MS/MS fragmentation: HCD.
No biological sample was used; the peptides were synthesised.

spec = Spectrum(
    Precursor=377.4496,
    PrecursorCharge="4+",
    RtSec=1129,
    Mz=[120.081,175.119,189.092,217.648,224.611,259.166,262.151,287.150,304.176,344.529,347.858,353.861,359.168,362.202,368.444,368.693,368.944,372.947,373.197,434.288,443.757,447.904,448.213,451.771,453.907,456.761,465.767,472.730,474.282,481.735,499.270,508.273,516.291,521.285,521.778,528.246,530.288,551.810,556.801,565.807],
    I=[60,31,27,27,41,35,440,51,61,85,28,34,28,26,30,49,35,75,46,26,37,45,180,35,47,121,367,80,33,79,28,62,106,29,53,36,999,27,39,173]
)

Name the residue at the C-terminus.
R, arginine.

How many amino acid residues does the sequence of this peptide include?
13 residues.

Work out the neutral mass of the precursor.
In daltons, 1505.769, from (m/z − 1.00728) × 4.

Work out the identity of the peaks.
120.081 -> immonium F, 175.119 -> y1, 189.092 -> y3²⁺, 224.611 -> y4²⁺, 262.151 -> y2, 287.150 -> b2-NH3, 304.176 -> b2, 353.861 -> b9³⁺, 359.168 -> y3-H2O, 372.947 -> precursor-H2O⁴⁺, 373.197 -> precursor-NH3⁴⁺, 448.213 -> y4, 453.907 -> y12³⁺, 456.761 -> b8-H2O²⁺, 465.767 -> b8²⁺, 472.730 -> y9-H2O²⁺, 481.735 -> y9²⁺, 521.285 -> b9-H2O²⁺, 521.778 -> b9-NH3²⁺, 530.288 -> b9²⁺, 556.801 -> b10-H2O²⁺, 565.807 -> b10²⁺

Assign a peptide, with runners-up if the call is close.
FRLQGRATEADSR (0.99)